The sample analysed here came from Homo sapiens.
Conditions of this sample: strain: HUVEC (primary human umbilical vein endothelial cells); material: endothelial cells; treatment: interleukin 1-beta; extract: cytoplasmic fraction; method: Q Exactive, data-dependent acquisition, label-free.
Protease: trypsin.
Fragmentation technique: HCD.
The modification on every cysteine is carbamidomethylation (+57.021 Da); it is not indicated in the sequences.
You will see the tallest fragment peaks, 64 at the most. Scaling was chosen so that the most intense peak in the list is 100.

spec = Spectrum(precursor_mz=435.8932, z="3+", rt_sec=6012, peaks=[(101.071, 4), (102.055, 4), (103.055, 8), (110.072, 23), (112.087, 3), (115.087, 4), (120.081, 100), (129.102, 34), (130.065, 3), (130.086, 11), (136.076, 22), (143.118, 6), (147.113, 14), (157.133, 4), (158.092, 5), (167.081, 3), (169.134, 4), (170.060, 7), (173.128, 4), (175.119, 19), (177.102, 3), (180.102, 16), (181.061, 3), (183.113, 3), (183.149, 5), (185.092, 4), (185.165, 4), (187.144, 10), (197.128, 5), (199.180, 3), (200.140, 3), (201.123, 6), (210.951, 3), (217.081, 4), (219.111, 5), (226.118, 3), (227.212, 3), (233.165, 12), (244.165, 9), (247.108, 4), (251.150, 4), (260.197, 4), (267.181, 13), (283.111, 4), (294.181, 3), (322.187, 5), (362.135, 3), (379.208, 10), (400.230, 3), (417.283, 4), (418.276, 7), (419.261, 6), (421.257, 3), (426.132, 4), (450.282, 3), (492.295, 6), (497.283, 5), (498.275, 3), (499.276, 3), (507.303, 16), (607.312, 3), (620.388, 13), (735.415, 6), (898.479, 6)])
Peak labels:
  112.087 imm R-NH3
  120.081 imm F
  129.102 y1-H2O
  130.086 y1-NH3
  136.076 imm Y
  147.113 y1
  233.165 a2
  426.132 internal M[Oxidation]YD
  450.282 y3
  507.303 y4
  620.388 y5
  735.415 y6
  898.479 y7
Suggested sequence: FLM[Oxidation]YDLGFRK
Reliability: near certain, 99%
PTMs: oxidation on M3
Precursor mass error: -0.7 ppm
Explained intensity: 46%
Bonds covered: 6 of 9
From protein: TBC1 domain family member 4 (TBC1D4, O60343)
Taxon: Homo sapiens